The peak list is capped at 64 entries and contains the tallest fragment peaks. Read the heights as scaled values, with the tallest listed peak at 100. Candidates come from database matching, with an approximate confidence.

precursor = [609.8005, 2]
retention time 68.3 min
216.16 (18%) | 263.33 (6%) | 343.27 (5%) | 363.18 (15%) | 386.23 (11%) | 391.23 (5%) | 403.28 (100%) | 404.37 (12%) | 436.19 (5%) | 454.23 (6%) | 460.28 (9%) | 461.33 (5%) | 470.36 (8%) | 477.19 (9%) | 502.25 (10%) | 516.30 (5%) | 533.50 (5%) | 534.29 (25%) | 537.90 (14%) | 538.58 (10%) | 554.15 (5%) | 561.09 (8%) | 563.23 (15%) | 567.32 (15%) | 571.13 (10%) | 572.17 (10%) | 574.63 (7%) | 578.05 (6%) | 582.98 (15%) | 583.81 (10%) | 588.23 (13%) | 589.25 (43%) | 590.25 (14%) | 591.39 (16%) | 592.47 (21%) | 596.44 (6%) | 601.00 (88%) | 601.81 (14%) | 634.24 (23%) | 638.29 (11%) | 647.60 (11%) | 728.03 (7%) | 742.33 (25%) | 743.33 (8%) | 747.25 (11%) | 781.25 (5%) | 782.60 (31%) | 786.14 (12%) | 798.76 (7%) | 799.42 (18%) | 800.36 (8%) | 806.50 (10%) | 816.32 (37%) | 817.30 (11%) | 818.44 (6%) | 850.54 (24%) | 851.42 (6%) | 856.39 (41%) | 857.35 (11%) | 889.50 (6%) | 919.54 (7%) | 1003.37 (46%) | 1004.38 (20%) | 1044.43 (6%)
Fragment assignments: y3 403.28; y4 516.30; y6 742.33; y7 856.39; y8 1003.37; y8(2+) 502.25; b2 216.16; b3 363.18; b4 477.19; b7 816.32; b9 1044.43; y3-NH3 386.23; b4-NH3 460.28; b5-H2O 588.23; b5-NH3 589.25; b7-NH3 799.42; prec-H2O(2+) 601.00; y3+i 404.37; b5-NH3+i 590.25; y6+i 743.33; b7-NH3+i 800.36; b7+i 817.30; y7+i 857.35; y8+i 1004.38
Putative IDs: {"TNFNEPLPMR": "99%"}
Modifications: none
Monoisotopic mass: 1217.5863 Da
Matched intensity: 58%
Bonds covered: 6 of 9
Observed mass: 1217.586 Da
Residues whose order the peaks leave open: T1-N2, E5-P6, P8-M9

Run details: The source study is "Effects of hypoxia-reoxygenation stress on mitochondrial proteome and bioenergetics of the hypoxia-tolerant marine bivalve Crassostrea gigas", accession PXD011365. In terms of species, the sample is from Magallana gigas. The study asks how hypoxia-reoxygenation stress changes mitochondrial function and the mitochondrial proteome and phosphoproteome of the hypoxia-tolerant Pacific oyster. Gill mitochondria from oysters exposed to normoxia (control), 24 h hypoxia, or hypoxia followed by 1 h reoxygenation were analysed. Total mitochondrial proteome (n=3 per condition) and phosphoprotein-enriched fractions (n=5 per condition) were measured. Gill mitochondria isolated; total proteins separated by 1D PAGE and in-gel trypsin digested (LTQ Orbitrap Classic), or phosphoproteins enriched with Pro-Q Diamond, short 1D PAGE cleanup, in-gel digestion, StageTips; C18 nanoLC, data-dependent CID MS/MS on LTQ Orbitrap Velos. Experimental condition: material: gill mitochondria; extract: phosphoprotein-enriched mitochondrial proteins. Enzyme: trypsin. The fragmentation method was CID. Low-resolution MS/MS; allow 0.5 m/z on fragment masses.